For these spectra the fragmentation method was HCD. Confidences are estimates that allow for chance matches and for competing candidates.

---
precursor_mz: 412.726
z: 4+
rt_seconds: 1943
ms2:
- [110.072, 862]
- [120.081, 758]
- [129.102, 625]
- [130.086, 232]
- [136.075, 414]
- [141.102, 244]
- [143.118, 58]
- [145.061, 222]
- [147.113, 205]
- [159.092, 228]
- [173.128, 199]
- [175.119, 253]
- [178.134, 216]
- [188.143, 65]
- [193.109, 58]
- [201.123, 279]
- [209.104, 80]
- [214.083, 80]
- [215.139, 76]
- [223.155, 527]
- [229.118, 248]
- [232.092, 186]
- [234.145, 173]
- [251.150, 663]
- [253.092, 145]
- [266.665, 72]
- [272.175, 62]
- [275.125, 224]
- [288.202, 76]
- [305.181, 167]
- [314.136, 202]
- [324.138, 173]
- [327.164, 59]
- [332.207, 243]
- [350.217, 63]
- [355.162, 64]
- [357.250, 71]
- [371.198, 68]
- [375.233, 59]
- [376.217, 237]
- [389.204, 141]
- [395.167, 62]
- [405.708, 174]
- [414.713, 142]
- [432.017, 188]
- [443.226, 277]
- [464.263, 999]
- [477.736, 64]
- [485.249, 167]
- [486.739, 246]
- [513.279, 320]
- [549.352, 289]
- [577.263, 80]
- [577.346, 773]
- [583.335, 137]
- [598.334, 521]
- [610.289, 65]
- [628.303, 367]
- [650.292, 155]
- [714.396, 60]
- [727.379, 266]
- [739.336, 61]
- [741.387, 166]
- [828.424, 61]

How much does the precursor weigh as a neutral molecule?
Computed: 1646.875 Da. Method: (m/z − 1.00728) × 4.

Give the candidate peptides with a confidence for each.
HIVNIVSGSLN(deam)HAASK [0.99]

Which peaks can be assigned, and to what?
147.113 y1 | 234.145 y2 | 305.181 y3 | 376.217 y4 | 513.279 y5 | 628.303 y6 | 741.387 y7 | 371.198 y7²⁺ | 828.424 y8 | 414.713 y8²⁺ | 443.226 y9²⁺ | 486.739 y10²⁺ | 251.150 b2 | 350.217 b3 | 464.263 b4 | 577.346 b5 | 129.102 y1-H2O | 130.086 y1-NH3 | 610.289 y6-H2O | 405.708 y8-H2O²⁺ | 477.736 y10-H2O²⁺ | 332.207 b3-H2O | 223.155 a2 | 549.352 a5 | 145.061 internal SG | 173.128 internal SL-CO | 201.123 internal SL | 209.104 internal HA | 214.083 internal SGS-H2O | 229.118 internal LN(deam) | 232.092 internal SGS | 253.092 internal N(deam)H | 395.167 internal N(deam)HAA | 110.072 H immonium